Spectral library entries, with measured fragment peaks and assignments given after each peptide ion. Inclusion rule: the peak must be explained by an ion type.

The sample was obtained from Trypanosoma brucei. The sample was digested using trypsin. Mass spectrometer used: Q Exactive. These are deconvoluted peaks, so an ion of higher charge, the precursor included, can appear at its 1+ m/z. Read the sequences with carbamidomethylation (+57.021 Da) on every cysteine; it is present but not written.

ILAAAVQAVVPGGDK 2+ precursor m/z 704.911
473.237 [999] y5
129.103 [334] y1-H2O
199.181 [293] a2
227.176 [273] b2
298.212 [224] b3
742.412 [210] y8
147.113 [165] y1
327.203 [140] internal LAAA
572.305 [139] y6
256.166 [124] internal LAA
870.471 [116] y9
853.448 [112] y9-NH3
214.119 [111] internal AAA
327.130 [109] internal PGGD
242.150 [105] internal AAV
671.374 [105] y7
1040.571 [103] y11
101.072 [103] imm. Q
130.087 [103] y1-NH3
969.547 [102] y10
313.190 [101] internal AAAV
299.172 [83] internal AVQ
1182.634 [73] y13
369.250 [64] b4
440.285 [59] b5
455.224 [46] y5-H2O
Confidence in the match: 0.99

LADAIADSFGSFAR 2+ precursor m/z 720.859
957.445 [999] y9
300.156 [458] b3
886.407 [406] y8
371.193 [398] b4
771.380 [341] y7
1070.529 [290] y10
185.129 [170] b2
157.134 [162] a2
537.278 [160] y5
343.198 [152] a4
1256.593 [149] y12
120.081 [139] imm. F
175.119 [132] y1
258.110 [99] internal ADA
1141.566 [89] y11
456.283 [71] a5
484.278 [61] b5
939.431 [44] y9-H2O
Confidence in the match: 0.99

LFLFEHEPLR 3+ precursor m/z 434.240
120.081 [999] imm. F
233.165 [709] a2
651.357 [677] y5
927.468 [603] y7
385.257 [377] y3
1040.552 [292] y8
780.399 [265] y6
261.160 [234] b2
514.299 [206] y4
175.119 [199] y1
762.391 [132] y6-H2O
110.072 [125] imm. H
1187.620 [105] y9
249.123 [73] internal FE-CO
267.109 [69] internal EH
249.099 [52] internal EH-H2O
368.230 [39] y3-NH3
239.114 [35] internal EH-CO
277.118 [31] internal FE
102.055 [27] imm. E
390.702 [21] y6^2+
158.093 [20] y1-NH3
543.221 [18] internal FEHE
496.291 [17] y4-H2O
378.143 [17] internal EHE-H2O
183.149 [15] internal PL-CO
396.152 [13] internal EHE
527.262 [12] internal LFEH
112.087 [12] imm. R-NH3
211.144 [10] internal PL
Confidence in the match: 0.99

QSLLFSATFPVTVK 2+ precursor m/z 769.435
543.352 [999] y5
949.536 [965] y9
1096.604 [934] y10
862.505 [650] y8
329.182 [633] b3
311.171 [434] b3-H2O
216.098 [417] b2
1209.690 [360] y11
791.466 [285] y7
147.113 [273] y1
397.245 [268] internal PVTV
425.239 [258] b4-NH3
347.231 [246] y3
690.420 [245] y6
120.081 [207] imm. F
198.088 [190] b2-H2O
101.071 [174] a1
424.256 [157] b4-H2O
298.176 [120] internal PVT
129.103 [120] y1-H2O
442.267 [119] b4
280.166 [117] internal PVT-H2O
130.087 [114] y1-NH3
201.123 [114] internal SL
188.103 [101] a2
312.152 [95] b3-NH3
301.187 [81] a3
977.505 [77] b9-H2O
199.072 [70] b2-NH3
197.129 [55] internal PV
199.180 [55] internal LL-CO
246.181 [55] y2
571.319 [54] b5-H2O
525.340 [47] y5-H2O
414.270 [45] a4
572.308 [45] b5-NH3
173.129 [43] internal SL-CO
830.437 [43] b8-H2O
169.134 [41] internal PV-CO
227.175 [40] internal LL
235.108 [37] internal FS
589.332 [37] b5
1174.625 [31] b11-NH3
461.279 [31] internal SLLF
Confidence in the match: 0.99

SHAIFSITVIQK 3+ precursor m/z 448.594
120.081 [999] imm. F
296.136 [892] b3
588.373 [849] y5
129.103 [587] y1-H2O
409.222 [582] b4
388.256 [578] y3
625.308 [493] b6-H2O
147.113 [492] y1
225.099 [466] b2
643.320 [440] b6
110.072 [369] imm. H
258.142 [340] y2-NH3
487.325 [335] y4
275.171 [292] y2
257.161 [286] y2-H2O
556.289 [284] b5
130.087 [270] y1-NH3
101.072 [186] imm. Q
526.300 [174] b10-H2O^2+
322.187 [111] internal HAI
516.314 [94] y9-NH3^2+
381.224 [82] a4
701.453 [64] y6
Confidence in the match: 0.99